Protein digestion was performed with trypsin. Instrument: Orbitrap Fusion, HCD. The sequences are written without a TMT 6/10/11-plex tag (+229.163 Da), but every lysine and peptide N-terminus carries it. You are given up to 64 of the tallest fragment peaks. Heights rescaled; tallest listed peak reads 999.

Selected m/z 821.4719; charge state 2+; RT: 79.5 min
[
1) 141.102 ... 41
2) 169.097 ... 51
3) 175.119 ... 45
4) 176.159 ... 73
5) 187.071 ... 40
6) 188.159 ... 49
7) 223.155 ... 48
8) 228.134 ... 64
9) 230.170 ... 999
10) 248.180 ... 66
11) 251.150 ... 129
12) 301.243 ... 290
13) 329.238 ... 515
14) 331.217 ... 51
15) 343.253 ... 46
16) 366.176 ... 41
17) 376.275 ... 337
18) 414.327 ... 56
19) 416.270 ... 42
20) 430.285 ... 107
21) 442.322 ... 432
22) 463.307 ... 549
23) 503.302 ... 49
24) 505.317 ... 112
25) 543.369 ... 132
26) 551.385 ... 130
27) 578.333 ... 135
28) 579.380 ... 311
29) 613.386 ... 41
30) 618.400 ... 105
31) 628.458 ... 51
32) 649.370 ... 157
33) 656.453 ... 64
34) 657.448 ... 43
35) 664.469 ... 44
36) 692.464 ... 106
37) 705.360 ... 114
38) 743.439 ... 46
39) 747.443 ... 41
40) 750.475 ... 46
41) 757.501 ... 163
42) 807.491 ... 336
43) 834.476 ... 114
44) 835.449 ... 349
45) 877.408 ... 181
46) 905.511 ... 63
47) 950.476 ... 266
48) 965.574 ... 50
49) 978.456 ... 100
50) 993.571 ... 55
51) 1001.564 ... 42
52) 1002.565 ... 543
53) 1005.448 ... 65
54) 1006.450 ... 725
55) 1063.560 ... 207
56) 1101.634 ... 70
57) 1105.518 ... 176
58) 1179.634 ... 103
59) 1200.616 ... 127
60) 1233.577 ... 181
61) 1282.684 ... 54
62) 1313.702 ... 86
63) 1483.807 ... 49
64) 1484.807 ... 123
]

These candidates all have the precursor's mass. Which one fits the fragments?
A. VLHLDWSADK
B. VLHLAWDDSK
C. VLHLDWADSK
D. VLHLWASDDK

C
b and y ions matched: 13 for A, 12 for B, 16 for C and 9 for D.

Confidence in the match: 0.99
Ion assignments: 230.17 whole tag, 463.31 y2, 329.24 b1, 442.32 b2, 835.45 y5, 376.28 y1, 807.49 b5, 579.38 b3, 301.24 a1, 950.48 y6, 1063.56 y7, 649.37 y4, 578.33 y3, 551.39 a3, 251.15 int LH, 1200.62 y8, 692.46 b4, 1179.63 b8, 1313.70 y9, 414.33 a2, 993.57 b6, 965.57 a6, 223.16 int LH-CO, 664.47 a4, 366.18 int HLD, 187.07 int AD